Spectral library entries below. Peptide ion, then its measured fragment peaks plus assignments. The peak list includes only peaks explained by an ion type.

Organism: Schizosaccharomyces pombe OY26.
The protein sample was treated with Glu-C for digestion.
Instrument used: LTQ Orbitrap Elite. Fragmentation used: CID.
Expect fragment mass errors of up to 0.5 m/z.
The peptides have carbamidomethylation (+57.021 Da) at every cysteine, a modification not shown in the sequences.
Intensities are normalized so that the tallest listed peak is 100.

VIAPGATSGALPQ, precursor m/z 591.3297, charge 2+
> 939.7  5 b11 M+1
> 938.5  100 b11
> 920.5  14 b11-H2O
> 898.5  39 y10
> 825.5  11 b10
> 697.5  5 b8
> 673.4  20 y7
> 655.3  6 y7-H2O
> 610.4  8 b7
> 509.3  16 b6
> 485.3  4 y5
> 357.2  7 y3
> 284.2  9 b3
> 244.0  73 y2
> 227.2  3 y2-NH3
> 213.2  6 b2
Probability correct: 0.99

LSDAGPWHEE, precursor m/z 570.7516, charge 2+
> 1028.4  9 y9 M+1
> 1027.3  22 y9
> 1009.2  6 y9-H2O
> 941.3  23 y8 M+1
> 940.3  67 y8
> 826.4  10 y7 M+1
> 825.3  33 y7
> 755.3  33 y6 M+1
> 754.3  100 y6
> 698.3  24 y5 M+1
> 697.3  79 y5
> 679.2  9 y5-H2O
> 600.2  6 y4
> 514.3  7 y9 2+
> 497.3  9 b9 2+
> 444.2  12 b5
> 426.2  8 b5-H2O
> 414.1  15 y3
> 387.2  13 b4
> 359.1  9 a4
> 316.1  17 b3
> 298.1  20 b3-H2O
> 259.0  6 y2-H2O
> 201.0  9 b2
Probability correct: 0.99

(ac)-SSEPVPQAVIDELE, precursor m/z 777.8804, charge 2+
> 1294.6  11 b12
> 1209.7  13 y11
> 1165.7  4 b11
> 1050.5  33 b10
> 1014.6  16 y9 M+1
> 1013.4  100 y9
> 938.4  5 b9 M+1
> 937.4  42 b9
> 838.3  10 b8
> 717.2  11 y6
> 618.3  39 y5
> 542.2  22 b5
> 524.2  4 b5-H2O
> 505.2  13 y4
> 346.0  5 b3
> 328.2  7 b3-H2O
> 261.0  3 y2
Probability correct: 0.99

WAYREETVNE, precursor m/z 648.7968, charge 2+
> 1039.6  15 y8
> 1036.6  47 b8 M+1
> 1035.5  100 b8
> 1022.6  6 y8-NH3
> 1018.6  9 b8-NH3
> 937.7  9 b7 M+1
> 936.5  22 b7
> 919.5  6 b7-NH3
> 918.5  6 b7-H2O
> 835.4  27 b6
> 818.4  7 b6-NH3
> 706.4  9 b5
> 577.3  9 b4
> 575.7  45 b9 2+
> 518.3  8 b8 2+
> 262.1  29 y2
> 258.3  6 b2
Probability correct: 0.99

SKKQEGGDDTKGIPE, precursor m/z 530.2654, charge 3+
> 759.4  2 y7
> 687.6  8 y13 2+
> 673.2  100 b13 2+
> 644.5  2 y6
> 616.6  6 b12 2+
> 607.5  3 b12-H2O 2+
> 588.3  4 b11 2+
> 481.4  7 b14 3+
> 473.5  5 b9 2+
> 472.2  25 b4
> 466.4  3 y9 2+
> 415.8  4 b8 2+
> 245.1  28 y2
Probability correct: 0.99

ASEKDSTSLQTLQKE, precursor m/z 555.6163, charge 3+
> 919.3  15 b9
> 806.3  43 b8
> 759.7  100 b14 2+
> 746.4  31 y6
> 719.3  16 b7
> 701.3  17 b7-H2O
> 695.5  68 b13 2+
> 686.5  43 b13-H2O 2+
> 622.4  41 b12-H2O 2+
> 619.3  16 y5 M+1
> 618.3  75 y5
> 575.0  29 b11 2+
> 524.4  52 y9 2+ or b10 2+
> 517.3  56 y4
> 460.5  16 b9 2+
> 451.3  32 b9-H2O 2+
> 404.1  26 y3
> 276.0  24 y2
Probability correct: 0.99